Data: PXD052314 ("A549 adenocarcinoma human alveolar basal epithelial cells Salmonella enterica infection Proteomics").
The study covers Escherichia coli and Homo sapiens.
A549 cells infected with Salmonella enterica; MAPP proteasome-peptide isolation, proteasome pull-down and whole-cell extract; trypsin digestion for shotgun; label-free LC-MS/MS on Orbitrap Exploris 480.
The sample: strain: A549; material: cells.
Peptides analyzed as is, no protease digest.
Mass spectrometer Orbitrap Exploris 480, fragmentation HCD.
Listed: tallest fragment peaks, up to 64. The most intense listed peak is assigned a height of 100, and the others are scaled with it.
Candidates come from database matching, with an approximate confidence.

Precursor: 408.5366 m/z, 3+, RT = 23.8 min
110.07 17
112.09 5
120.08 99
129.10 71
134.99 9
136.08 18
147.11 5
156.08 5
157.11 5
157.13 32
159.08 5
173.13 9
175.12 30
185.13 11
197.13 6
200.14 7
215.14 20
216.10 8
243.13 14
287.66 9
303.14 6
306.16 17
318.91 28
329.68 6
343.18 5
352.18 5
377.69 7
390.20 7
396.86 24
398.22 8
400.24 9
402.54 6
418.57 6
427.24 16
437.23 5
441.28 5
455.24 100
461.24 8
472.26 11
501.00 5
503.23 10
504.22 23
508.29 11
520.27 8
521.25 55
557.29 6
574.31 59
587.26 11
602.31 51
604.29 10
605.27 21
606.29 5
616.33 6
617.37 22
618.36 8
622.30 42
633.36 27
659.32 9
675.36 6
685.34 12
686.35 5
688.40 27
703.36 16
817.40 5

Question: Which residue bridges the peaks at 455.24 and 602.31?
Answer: The gap comes to 147.07. The residue that fits is phenylalanine (F), residue mass 147.07.

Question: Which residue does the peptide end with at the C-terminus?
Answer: It is arginine (R).

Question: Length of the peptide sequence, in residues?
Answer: Peptide length = 11 residues.

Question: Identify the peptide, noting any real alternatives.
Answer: {"RPGSGFTNTMR": "99%"}

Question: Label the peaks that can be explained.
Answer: b5 (455.24) | immonium F (120.08) | a6 (574.31) | y4 (521.25) | b6 (602.31) | y5 (622.30) | y1 (175.12) | y4-NH3 (504.22) | y5-NH3 (605.27) | y2 (306.16) | a5 (427.24) | b7 (703.36) | b7-H2O (685.34) | y5-H2O (604.29) | b4 (398.22) | int TN (216.10) | prec-H2O+++ (402.54) | a7 (675.36) | y5-NH3++ (303.14) | immonium R-NH3 (112.09) | b7-H2O++ (343.18) | y1-H2O (157.11) | b7++ (352.18) | b8 (817.40)

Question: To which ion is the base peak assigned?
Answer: The signal at m/z 455.24 corresponds to b5, namely the first 5 residues (RPGSG), charge 1+.

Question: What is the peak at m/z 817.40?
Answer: That peak, m/z 817.40, is b8: the first 8 residues (RPGSGFTN), charge 1+.

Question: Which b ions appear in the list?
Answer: b4, b5, b6, b7 and b8.